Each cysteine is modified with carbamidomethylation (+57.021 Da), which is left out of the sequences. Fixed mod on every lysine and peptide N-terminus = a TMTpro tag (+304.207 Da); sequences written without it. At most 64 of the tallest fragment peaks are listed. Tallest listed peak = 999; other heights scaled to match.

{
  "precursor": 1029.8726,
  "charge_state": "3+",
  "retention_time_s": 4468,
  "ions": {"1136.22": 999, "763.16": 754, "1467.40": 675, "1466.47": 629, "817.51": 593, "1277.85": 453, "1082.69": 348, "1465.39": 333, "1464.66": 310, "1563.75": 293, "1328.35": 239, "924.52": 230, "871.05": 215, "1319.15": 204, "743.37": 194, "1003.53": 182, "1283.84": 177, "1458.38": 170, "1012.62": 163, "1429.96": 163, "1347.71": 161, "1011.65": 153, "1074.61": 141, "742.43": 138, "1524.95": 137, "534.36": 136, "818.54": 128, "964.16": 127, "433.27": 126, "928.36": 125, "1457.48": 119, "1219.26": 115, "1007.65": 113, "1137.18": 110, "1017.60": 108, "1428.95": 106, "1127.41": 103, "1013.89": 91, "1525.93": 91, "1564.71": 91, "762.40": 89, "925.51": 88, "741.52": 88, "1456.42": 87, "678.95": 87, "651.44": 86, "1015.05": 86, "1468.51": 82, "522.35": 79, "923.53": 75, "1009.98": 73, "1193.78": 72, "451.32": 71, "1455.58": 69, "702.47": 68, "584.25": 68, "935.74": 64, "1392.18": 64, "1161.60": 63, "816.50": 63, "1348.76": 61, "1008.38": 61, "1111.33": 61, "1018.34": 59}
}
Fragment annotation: [(451.32, "y(1) +K"), (522.35, "y(2) +A"), (651.44, "y(3) +E"), (924.52, "y(6) +GSE"), (678.95, "y(7)++ +K"), (1524.95, "y(9) +PA"), (763.16, "y(9)++"), (871.05, "y(11)++ +SE"), (935.74, "y(12)++ +E"), (964.16, "y(13)++ +G"), (1007.65, "y(14)++ +S"), (1136.22, "y(17)++ +GEA"), (1193.78, "y(18)++ +D"), (1277.85, "y(20)++ +PA"), (1328.35, "y(21)++ +T"), (433.27, "b(1) +Q"), (534.36, "b(2) +T"), (702.47, "b(4) +PA"), (817.51, "b(5) +D"), (1003.53, "b(7) +GE"), (1074.61, "b(8) +A"), (1161.60, "b(9) +S"), (1347.71, "b(11) +GE"), (1563.75, "b(13) +SE"), (1082.69, "b(16)++ +PAK"), (1111.33, "b(17)++ +G"), (1219.26, "b(19)++ +SE"), (1283.84, "b(20)++ +E"), (1319.15, "b(21)++ or y(21)-H2O++"), (818.54, "b(5) iso1"), (925.51, "y(6) iso1"), (1348.76, "b(11) iso1"), (1525.93, "y(9) iso1"), (1564.71, "b(13) iso1")]
Potential peptides: {"QTPADGEASGESEPAKGSEEAK": "99%"}
PTMs: only the fixed ones
Formula: C111[13C]21H214N28[15N]6O49
Theoretical neutral mass: 3086.5826 Da
Precursor mass error: +4.3 ppm
Cleavages seen: 16 of 21
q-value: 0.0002
Organism: Homo sapiens

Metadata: Taxon: Homo sapiens. Digestion was done with trypsin. The instrument in this experiment was Orbitrap Fusion; ions were fragmented by CID. Fragment m/z values are accurate only to about 0.5.